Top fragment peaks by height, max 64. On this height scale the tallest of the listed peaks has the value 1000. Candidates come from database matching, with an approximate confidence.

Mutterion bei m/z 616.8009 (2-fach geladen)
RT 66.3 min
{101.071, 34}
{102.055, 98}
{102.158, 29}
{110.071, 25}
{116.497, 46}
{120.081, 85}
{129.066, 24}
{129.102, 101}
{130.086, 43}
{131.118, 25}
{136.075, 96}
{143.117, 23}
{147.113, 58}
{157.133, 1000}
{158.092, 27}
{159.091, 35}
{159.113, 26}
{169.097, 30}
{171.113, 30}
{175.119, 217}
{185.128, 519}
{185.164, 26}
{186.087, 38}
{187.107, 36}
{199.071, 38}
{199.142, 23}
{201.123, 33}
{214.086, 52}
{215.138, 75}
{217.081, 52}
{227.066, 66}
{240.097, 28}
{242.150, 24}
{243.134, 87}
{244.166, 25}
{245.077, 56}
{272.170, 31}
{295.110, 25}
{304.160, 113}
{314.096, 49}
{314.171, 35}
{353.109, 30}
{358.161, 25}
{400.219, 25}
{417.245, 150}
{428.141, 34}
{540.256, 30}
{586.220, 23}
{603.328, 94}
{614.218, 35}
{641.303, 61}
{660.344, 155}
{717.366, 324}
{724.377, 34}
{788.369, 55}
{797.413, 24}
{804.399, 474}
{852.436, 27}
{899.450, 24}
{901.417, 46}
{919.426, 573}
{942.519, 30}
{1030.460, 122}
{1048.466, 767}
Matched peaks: imm E (102.055); a2 (157.133); y1-NH3 (158.092); imm W (159.091); y1 (175.119); b2 (185.128); int. LE-CO (215.138); int. ED-CO (217.081); int. ED-H2O (227.066); int. LE (243.134); int. ED (245.077); y2 (304.160); b3 (314.171); int. LED (358.161); y3-NH3 (400.219); y3 (417.245); y4 (603.328); y5 (660.344); y6 (717.366); y7 (804.399); y8-H2O (901.417); y8 (919.426); y9-H2O (1030.460); y9 (1048.466)
Likeliest peptide: ALEDSGGWLER - 99%
Formula: C53H81N15O19
Bond coverage: 9 of 10
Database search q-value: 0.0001
Residues whose order the peaks leave open: A1-L2

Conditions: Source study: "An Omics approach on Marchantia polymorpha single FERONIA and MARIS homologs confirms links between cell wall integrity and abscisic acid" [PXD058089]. Taxonomy: Marchantia polymorpha. Recorded for this sample: run type: fraction series; material: thallus with rhizoids; pooled conditions: Tak-1, Tak-2, Mpfer-1, Mpmri-1; extract: strong cation exchange fractionation; fraction: SCX fraction 7. Proteins were cut into peptides with trypsin. Note that the data were acquired on Q Exactive Plus with HCD fragmentation.